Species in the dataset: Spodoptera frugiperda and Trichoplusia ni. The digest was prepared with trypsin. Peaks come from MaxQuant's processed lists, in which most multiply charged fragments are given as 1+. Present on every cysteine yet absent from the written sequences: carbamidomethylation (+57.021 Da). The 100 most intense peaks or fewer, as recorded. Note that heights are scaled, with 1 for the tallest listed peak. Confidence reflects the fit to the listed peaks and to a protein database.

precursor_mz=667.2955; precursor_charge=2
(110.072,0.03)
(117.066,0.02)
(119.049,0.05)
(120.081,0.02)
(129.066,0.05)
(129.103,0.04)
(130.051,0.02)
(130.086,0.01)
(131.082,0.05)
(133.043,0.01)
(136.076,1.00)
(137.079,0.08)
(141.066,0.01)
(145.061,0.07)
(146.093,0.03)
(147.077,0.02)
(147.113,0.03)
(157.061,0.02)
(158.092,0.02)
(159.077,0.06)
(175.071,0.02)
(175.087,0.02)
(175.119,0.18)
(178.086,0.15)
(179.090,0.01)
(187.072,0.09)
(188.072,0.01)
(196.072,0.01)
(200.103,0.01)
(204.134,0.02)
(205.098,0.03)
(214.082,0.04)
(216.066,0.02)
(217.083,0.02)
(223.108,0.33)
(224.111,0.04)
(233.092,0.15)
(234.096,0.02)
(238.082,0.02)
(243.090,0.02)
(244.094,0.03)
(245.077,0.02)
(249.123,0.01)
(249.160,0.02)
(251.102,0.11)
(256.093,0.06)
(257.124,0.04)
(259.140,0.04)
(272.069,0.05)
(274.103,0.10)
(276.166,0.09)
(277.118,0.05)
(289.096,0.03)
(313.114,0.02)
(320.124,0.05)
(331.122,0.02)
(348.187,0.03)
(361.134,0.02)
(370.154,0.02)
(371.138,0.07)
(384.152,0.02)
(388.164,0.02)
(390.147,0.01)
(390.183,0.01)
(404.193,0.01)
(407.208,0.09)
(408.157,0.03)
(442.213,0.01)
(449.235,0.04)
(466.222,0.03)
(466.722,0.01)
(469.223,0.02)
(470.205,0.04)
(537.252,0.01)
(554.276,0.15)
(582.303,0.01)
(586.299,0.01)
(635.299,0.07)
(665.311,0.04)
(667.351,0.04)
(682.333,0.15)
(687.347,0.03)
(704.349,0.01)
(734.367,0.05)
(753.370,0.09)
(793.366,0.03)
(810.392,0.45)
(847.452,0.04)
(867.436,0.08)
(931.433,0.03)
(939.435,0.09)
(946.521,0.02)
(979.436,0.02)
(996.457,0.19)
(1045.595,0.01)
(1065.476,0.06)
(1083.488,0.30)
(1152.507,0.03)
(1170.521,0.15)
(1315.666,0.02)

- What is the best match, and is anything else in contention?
  YSSGEGAQFMTR - confident

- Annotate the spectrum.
  117.07,internal SG-CO
120.08,immonium F
129.07,internal GA
136.08,immonium Y
137.08,immonium Y M+1
145.06,internal SG
147.08,internal SS-CO
157.06,internal SS-H2O
158.09,y1-NH3
159.08,internal GE-CO
175.07,internal SS
175.12,y1
187.07,internal GE
200.10,internal AQ
223.11,a2
224.11,a2 M+1
233.09,b2-H2O
234.10,b2-H2O M+1
244.09,internal GEG
251.10,b2
256.09,internal SGE-H2O
257.12,internal GAQ
259.14,y2-NH3
274.10,internal SGE
276.17,y2
320.12,b3-H2O
331.12,internal SGEG
361.13,internal SSGE
390.18,y3-NH3
404.19,internal GAQF
407.21,y3
537.25,y4-NH3
554.28,y4
665.31,y5-NH3
682.33,y5
753.37,y6
793.37,y7-NH3
810.39,y7
939.44,y8
979.44,y9-NH3
996.46,y9
1065.48,y10-H2O
1083.49,y10
1152.51,y11-H2O
1170.52,y11

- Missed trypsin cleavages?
  None.

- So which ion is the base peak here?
  At m/z 136.076 the ion is immonium Y, which denotes the immonium ion of tyrosine.